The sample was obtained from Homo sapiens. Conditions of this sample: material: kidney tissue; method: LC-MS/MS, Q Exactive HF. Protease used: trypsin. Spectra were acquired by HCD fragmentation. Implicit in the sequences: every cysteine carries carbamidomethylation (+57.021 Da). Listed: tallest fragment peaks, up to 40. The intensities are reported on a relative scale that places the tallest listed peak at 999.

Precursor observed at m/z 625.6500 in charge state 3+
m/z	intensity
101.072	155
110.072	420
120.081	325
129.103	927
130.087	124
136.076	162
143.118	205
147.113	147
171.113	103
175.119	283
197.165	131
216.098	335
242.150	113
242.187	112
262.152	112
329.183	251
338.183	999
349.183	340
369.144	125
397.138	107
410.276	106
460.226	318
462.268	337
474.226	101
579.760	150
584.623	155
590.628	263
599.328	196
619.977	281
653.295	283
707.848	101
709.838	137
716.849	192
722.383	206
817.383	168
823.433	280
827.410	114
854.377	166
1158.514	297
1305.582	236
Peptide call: KLSQIFSDENNHLSSR, 0.99
Modified residues: none
Molecular formula: C79H127N25O28
Monoisotopic mass: 1873.9282 Da
Precursor error: -0.0 ppm
Intensity explained: 54%
Protein match: Ral guanine nucleotide dissociation stimulator-like 3 (RGL3, Q3MIN7)
Protein positions: 375-390
Taxon: Homo sapiens
Neutral mass: 1873.928 Da
Fragment assignments:
imm. Q: 101.072
imm. H: 110.072
imm. F: 120.081
y1: 175.119
b2: 242.187
y2: 262.152
int(LSQ): 329.183
int(HLS): 338.183
y3: 349.183
y4: 462.268
y10++: 579.760
y5: 599.328
parent-NH3+++: 619.977
y11++: 653.295
y12++: 709.838
y14++: 817.383
y7: 827.410
y10: 1158.514
y11: 1305.582